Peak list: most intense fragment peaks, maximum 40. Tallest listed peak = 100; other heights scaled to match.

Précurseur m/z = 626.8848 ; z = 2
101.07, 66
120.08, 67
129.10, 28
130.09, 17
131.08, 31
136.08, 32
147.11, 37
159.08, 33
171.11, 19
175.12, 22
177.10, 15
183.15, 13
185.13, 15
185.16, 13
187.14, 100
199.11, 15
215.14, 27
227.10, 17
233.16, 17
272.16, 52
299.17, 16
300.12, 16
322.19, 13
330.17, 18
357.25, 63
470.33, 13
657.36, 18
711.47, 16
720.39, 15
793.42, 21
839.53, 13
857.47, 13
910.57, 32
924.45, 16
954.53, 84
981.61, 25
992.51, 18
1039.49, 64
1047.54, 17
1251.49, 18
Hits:
* SALAAQLQIPIK (confidence 99%)
Modifications: none
Monoisotopic mass: 1251.7551 Da
Measured neutral mass: 1251.755 Da
Specificity: one end was not made by the enzyme
Matched peaks: {"imm(Q)": 101.07, "y3": 357.25, "b3": 272.16, "y1": 147.11, "b2": 159.08, "y8": 910.57, "a2": 131.08, "y1-H2O": 129.10, "y9": 981.61, "y1-NH3": 130.09, "y6": 711.47, "y4": 470.33, "y7": 839.53}

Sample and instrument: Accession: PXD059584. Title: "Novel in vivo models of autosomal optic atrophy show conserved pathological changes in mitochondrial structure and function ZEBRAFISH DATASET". The biological material was derived from Danio rerio. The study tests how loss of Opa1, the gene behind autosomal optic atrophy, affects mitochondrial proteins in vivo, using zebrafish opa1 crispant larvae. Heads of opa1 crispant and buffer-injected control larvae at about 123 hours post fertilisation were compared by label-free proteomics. Sample conditions: material: larval heads. Proteins were subjected to digestion with trypsin. The mass spectrometer was Q Exactive. Processing: isotope clusters collapsed and converted to charge 1; other peaks left as measured.